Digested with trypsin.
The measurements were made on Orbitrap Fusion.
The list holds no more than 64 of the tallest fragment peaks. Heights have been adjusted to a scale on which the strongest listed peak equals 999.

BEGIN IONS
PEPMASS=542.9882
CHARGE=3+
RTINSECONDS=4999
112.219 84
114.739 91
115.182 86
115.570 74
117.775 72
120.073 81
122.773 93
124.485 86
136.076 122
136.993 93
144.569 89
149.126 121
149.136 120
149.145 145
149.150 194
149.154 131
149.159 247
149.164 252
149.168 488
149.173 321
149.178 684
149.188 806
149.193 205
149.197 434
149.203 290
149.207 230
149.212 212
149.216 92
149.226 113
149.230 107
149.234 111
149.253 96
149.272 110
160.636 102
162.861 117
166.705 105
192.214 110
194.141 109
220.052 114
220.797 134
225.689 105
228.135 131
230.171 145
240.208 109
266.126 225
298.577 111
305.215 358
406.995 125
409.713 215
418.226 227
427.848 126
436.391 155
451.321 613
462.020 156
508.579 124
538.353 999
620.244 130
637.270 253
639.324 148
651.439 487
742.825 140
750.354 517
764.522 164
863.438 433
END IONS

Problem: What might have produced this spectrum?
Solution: LNEQHQLILSK[TMTpro]
Match probability: 0.99

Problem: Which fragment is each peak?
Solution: 228.135 (b2), 305.215 (intact tag), 451.321 (y1), 538.353 (y2), 651.439 (y3), 750.354 (b6), 764.522 (y4), 863.438 (b7)

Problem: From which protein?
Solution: Stromal membrane-associated protein 1 (Smap1, Q91VZ6), residues 13 to 23.

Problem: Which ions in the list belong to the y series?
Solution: y1, y2, y3 and y4.

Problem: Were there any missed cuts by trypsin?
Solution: Count: 0.

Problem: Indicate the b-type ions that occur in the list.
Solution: b2, b6 and b7.